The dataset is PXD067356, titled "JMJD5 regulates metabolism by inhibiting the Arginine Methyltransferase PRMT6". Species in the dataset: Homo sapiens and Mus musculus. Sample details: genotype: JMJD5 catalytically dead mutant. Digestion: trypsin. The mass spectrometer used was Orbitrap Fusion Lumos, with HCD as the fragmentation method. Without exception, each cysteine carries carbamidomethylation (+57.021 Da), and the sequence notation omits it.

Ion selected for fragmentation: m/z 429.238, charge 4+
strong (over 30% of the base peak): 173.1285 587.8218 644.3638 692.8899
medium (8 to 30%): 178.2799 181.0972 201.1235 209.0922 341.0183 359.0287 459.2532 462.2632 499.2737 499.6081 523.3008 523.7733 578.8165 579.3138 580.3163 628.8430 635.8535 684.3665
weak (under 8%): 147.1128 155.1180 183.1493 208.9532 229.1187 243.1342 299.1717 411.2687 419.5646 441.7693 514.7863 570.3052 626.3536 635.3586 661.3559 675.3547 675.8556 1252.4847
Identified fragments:
y1 147.1128
a2 173.1285
b2 201.1235
VE internal 229.1187
LE internal 243.1342
y6^2 441.7693
y10^3 462.2632
y7-NH3^2 514.7863
y7^2 523.3008
y8-H2O^2 578.8165
y8-NH3^2 579.3138
y8^2 587.8218
y9-H2O^2 635.3586
y9-NH3^2 635.8535
y9^2 644.3638
y10^2 692.8899
Likeliest peptide: TVEPLEYYRRFLK
Probability correct: 0.99
Also possible: nothing close
Calculated monoisotopic mass: 1712.9250 Da
Cleavages seen: 7 of 12
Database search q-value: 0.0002
Stretches of unproven order: T1-V2, Y8-L12